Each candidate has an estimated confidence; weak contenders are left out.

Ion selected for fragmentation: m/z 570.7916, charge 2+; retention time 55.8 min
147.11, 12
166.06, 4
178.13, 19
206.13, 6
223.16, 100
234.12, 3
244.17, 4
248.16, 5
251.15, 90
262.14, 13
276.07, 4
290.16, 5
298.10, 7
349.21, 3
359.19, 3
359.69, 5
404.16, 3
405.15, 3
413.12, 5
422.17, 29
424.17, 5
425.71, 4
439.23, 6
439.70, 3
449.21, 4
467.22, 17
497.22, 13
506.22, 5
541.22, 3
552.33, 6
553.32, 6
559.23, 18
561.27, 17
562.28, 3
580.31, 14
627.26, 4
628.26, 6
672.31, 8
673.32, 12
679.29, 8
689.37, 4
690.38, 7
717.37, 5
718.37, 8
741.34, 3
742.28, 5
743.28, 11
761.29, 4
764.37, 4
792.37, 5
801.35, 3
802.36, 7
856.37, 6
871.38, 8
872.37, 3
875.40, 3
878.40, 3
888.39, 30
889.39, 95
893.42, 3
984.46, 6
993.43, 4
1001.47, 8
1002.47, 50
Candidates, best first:
1) REDMFITTK (0.90)
PTMs: none
Theoretical neutral mass: 1139.5645 Da
Share of listed intensity explained: 7%
Bonds covered: 5 of 8
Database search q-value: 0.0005
Neutral mass: 1139.569 Da
Residues the ladder does not order: E2-F5
Peaks accounted for: 147.11: y1, 248.16: y2, 349.21: y3, 984.46: y8, 679.29: b5, 792.37: b6, 893.42: b7, 875.40: b7-H2O, 764.37: a6, 562.28: prec-NH3^2

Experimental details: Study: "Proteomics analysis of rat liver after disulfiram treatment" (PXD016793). The sample under study is from Rattus norvegicus. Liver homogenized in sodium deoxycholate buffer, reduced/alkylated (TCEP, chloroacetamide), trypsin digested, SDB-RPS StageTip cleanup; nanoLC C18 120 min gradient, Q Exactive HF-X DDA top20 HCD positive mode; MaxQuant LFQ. Experimental condition: strain: Sprague-Dawley; material: liver; treatment: disulfiram; dose: 100 mg/kg body weight; medium: standard diet; time: 12 weeks. The proteins were cleaved with trypsin. Fragmented using HCD.